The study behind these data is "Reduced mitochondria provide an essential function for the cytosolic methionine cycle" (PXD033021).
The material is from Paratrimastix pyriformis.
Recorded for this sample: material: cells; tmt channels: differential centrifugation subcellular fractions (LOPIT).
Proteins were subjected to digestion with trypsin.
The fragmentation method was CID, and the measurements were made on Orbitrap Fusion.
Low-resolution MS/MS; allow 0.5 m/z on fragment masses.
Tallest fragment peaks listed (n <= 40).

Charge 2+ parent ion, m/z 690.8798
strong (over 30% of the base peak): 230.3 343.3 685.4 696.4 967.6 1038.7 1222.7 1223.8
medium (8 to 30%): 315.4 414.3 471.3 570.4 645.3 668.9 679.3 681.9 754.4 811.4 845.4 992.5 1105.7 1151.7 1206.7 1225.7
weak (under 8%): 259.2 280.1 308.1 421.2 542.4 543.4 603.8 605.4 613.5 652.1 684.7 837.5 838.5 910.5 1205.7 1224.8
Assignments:
- 696.4: y5
- 811.4: y6
- 910.5: y7
- 967.6: y8
- 1038.7: y9
- 343.3: b1
- 414.3: b2
- 471.3: b3
- 570.4: b4
- 685.4: b5
- 845.4: b6
- 992.5: b7
- 1105.7: b8
- 1206.7: b9
- 259.2: y2-NH3
- 679.3: y5-NH3
- 315.4: a1
- 542.4: a4
- 681.9: precursor-H2O(2+)
Best hit: (tmt)-IAGVDC(cam)FITR
Conf.: 99%
Monoisotopic mass: 1379.7434 Da
Error: +1.2 ppm
Bonds covered: 9 of 9
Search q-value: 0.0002
Neutral mass: 1379.745 Da